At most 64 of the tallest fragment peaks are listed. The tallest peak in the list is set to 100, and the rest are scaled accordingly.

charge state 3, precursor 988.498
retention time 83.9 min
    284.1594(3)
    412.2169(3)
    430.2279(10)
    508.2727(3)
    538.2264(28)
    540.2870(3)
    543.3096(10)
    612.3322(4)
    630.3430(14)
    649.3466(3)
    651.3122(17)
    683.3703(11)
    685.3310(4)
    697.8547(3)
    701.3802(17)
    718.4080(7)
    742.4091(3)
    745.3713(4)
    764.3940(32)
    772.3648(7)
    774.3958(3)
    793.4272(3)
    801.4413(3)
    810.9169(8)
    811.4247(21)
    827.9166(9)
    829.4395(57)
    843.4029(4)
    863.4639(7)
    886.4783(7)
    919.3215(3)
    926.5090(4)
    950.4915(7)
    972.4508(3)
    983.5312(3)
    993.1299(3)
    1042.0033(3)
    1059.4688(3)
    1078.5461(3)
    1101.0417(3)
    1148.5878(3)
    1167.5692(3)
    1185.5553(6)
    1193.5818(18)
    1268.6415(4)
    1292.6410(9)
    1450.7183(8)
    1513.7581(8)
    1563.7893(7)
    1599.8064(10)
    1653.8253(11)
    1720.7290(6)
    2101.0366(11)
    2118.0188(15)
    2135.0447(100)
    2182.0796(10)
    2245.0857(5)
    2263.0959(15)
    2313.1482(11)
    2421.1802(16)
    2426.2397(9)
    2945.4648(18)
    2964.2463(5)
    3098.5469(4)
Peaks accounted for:
mz,ion
538.2264,y4
651.3122,y5
764.3940,y6
863.4639,y7
950.4915,y8
1078.5461,y9
1193.5818,y10
1292.6410,y11
1450.7183,y13
1563.7893,y14
810.9169,y15++
2135.0447,y20
2263.0959,y21
1167.5692,y22++
2421.1802,y23
430.2279,b4
543.3096,b5
630.3430,b6
701.3802,b7
829.4395,b8
1513.7581,b15
2101.0366,b21
2313.1482,b23
2426.2397,b24
2118.0188,y20-NH3
2245.0857,y21-H2O
284.1594,b3-H2O
412.2169,b4-H2O
612.3322,b6-H2O
683.3703,b7-H2O
811.4247,b8-H2O
1653.8253,b17-H2O
2182.0796,b22-H2O
801.4413,a8
Assignment: STLQLSAQPGSLC(cam)GLSAVDQSVLIM(ox)ESR (secure, 99%)
Elemental formula: C123H211N35O45S2; Calculated monoisotopic mass: 2962.4740 Da; Intensity explained: 78%; Protein match: Alpha-2-macroglobulin-like (LOC113058413, A0A6P6LBR4); Position in protein: 590-617; Observed mass: 2962.472 Da

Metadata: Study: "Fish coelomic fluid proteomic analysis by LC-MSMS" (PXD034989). The proteins underwent trypsin digestion. The instrument in this experiment was timsTOF Pro.